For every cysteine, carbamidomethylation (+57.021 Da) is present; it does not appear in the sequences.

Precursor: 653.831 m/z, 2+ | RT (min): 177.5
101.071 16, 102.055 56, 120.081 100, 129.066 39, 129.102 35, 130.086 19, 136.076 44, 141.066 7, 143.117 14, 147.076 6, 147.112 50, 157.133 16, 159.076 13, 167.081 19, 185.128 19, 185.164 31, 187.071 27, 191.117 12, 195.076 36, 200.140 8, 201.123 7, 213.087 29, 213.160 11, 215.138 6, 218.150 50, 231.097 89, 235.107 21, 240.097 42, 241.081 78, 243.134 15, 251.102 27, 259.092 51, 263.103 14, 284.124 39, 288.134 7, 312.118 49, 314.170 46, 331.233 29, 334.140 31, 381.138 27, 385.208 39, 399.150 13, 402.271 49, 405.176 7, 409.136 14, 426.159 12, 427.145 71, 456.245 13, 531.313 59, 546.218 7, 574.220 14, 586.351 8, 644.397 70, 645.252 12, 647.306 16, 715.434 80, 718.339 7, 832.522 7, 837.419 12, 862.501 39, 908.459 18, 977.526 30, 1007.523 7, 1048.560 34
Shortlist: {"EQ[Deamidated]ADFALEALAK": "50%", "EQ[Deamidated]ADFAIEALAK": "50%"}
Leucine and isoleucine cannot be told apart here.
Annotated peaks (top candidate): 102.055 (a1), 120.081 (imm. F), 129.102 (y1-H2O), 130.086 (y1-NH3), 147.112 (y1), 157.133 (internal-AL-CO), 159.076 (internal-AD-CO), 185.128 (internal-AL), 187.071 (internal-AD), 200.140 (y2-H2O), 201.123 (y2-NH3), 215.138 (internal-LE-CO), 218.150 (y2), 231.097 (a2), 235.107 (internal-DF-CO), 241.081 (b2-H2O), 243.134 (internal-LE), 259.092 (b2), 263.103 (internal-DF), 312.118 (b3-H2O), 314.170 (internal-ALE), 331.233 (y3), 334.140 (internal-ADF), 385.208 (internal-ALEA), 402.271 (y4), 405.176 (internal-ADFA), 427.145 (b4-H2O), 531.313 (y5), 644.397 (y6), 645.252 (b6-H2O), 715.434 (y7), 862.501 (y8), 977.526 (y9), 1048.560 (y10)

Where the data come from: The sample was obtained from Homo sapiens. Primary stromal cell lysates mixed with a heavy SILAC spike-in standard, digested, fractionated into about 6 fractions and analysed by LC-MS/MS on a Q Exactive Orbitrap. Sample conditions: method: SILAC spike-in standard, Q Exactive LC-MS/MS. Digestion protease: trypsin. The peptide ions were fragmented by HCD.